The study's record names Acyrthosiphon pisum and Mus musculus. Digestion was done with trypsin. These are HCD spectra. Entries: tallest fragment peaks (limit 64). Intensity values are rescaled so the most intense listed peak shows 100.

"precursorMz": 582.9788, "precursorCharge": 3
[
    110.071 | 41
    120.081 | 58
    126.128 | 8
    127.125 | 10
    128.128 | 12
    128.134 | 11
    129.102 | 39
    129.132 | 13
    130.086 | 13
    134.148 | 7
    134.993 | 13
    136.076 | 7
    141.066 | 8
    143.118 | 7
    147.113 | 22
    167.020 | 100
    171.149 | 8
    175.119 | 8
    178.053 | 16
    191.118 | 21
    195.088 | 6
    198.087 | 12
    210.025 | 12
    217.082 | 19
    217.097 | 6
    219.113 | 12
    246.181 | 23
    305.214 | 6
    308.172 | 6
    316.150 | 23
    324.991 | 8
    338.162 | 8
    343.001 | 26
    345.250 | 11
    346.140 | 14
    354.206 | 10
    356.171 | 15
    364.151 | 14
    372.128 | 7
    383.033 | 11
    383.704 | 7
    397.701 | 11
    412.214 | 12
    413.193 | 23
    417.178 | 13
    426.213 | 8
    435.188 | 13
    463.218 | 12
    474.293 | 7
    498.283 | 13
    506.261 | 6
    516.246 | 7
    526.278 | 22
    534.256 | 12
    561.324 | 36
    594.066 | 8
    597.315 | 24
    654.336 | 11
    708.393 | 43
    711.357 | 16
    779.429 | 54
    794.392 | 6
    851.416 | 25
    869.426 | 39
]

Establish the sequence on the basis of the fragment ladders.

The 3+ precursor at m/z 582.9788 corresponds to a neutral mass of 1745.915 Da.

From the C-terminus, the y series, with water plus one proton (19.018) as its origin:
y1 147.113: +128.095 = K
y2 246.181: +99.068 = V
y3 345.250: +99.069 = V
y4 474.293: +129.043 = E
y5 561.324: +87.031 = S
y6 708.393: +147.069 = F
y7 779.429: +71.036 = A
Beyond the last y ion, up to the whole peptide (MH+): 967.49 = a gap, not read here

b series, N-terminal residue first, counted from a proton (1.007):
b2 219.113: +218.106 = possibly A + F
b3 356.171: +137.058 = H
b4 413.193: +57.022 = G
b5 526.278: +113.085 = L/I
b6 597.315: +71.037 = A
b7 654.336: +57.021 = G
b8 711.357: +57.021 = G
b10 869.426: +158.069 = possibly A + S, or G + T

b 869.426 plus y 779.429 differs from the neutral mass plus two protons by 99.07 = V

Partial sequence: (218.106 Da)HGLAGG(158.069 Da)VAFSEVVK. Leu and Ile weigh the same, so both are written L.

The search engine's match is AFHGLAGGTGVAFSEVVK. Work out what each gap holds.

218.106 = AF (calculated 218.106)
158.069 = TG (calculated 158.069)
The whole peptide comes to 1745.910 Da, against 1745.915 measured.

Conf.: 99%
Matched peaks: [(110.071, "Imm-H"), (120.081, "Imm-F"), (129.102, "y1-H2O"), (130.086, "y1-NH3"), (147.113, "y1"), (191.118, "a2"), (195.088, "int HG"), (217.082, "int SE"), (219.113, "b2"), (246.181, "y2"), (308.172, "int HGL"), (316.150, "int SEV"), (338.162, "b3-H2O"), (345.250, "y3"), (346.140, "int FSE-H2O"), (356.171, "b3"), (364.151, "int FSE"), (397.701, "b9-H2O++"), (413.193, "b4"), (426.213, "b10-H2O++"), (435.188, "int AFSE"), (463.218, "int FSEV"), (474.293, "y4"), (498.283, "a5"), (526.278, "b5"), (561.324, "y5"), (597.315, "b6"), (654.336, "b7"), (708.393, "y6"), (711.357, "b8"), (779.429, "y7"), (794.392, "b9-H2O"), (851.416, "b10-H2O"), (869.426, "b10")]